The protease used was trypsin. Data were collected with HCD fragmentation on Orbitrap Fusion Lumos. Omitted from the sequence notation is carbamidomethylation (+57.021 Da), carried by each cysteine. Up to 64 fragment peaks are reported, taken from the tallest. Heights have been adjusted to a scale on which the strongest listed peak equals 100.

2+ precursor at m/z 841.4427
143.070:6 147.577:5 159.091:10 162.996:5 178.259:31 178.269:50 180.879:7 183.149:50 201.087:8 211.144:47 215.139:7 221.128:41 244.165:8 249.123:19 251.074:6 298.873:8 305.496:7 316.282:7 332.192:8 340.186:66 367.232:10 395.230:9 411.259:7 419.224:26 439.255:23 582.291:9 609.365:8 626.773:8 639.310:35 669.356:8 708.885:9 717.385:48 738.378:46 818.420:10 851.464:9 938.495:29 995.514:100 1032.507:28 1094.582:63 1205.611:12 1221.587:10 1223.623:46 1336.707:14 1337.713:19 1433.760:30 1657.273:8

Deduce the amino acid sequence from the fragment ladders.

For precursor m/z 841.4427 and charge 2+: neutral mass 1680.871 Da.

We read the y series from the C-terminus, starting from water plus a proton (19.018):
y(n) 332.192: +313.174 = an unresolved gap
y(n) 419.224: +87.032 = S
y(n) 582.291: +163.067 = Y
y(n) 639.310: +57.019 = G
y(n) 738.378: +99.068 = V
y(n) 851.464: +113.086 = L/I
y(n) 938.495: +87.031 = S
y(n) 995.514: +57.019 = G
y(n) 1094.582: +99.068 = V
y(n) 1223.623: +129.041 = E
y(n) 1336.707: +113.084 = L/I
y(n) 1433.760: +97.053 = P
Going from the last y ion to the whole peptide (MH+): 248.12 = a gap that fits F + T (order open)

Sequence with mass gaps: [248.12]PLEVGSLVGYS[313.174]. Any L could be I.

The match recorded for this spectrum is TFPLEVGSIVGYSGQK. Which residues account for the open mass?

248.12 Da is TF, whose residues add up to 248.116.
313.174 Da is GQK, whose residues add up to 313.175.
Whole peptide: calculated 1680.872 Da, measured 1680.871.

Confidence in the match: very high
Marked peaks:
995.514 y10
340.186 int PLE
1094.582 y11
183.149 int PL-CO
717.385 y14^2
211.144 int PL
1223.623 y12
738.378 y7
221.128 a2
639.310 y6
1433.760 y14
938.495 y9
419.224 y4
439.255 int PLEV
249.123 b2
1337.713 y13 13C
1336.707 y13
1205.611 y12-H2O
851.464 y8
582.291 y5
669.356 b6-H2O
332.192 y3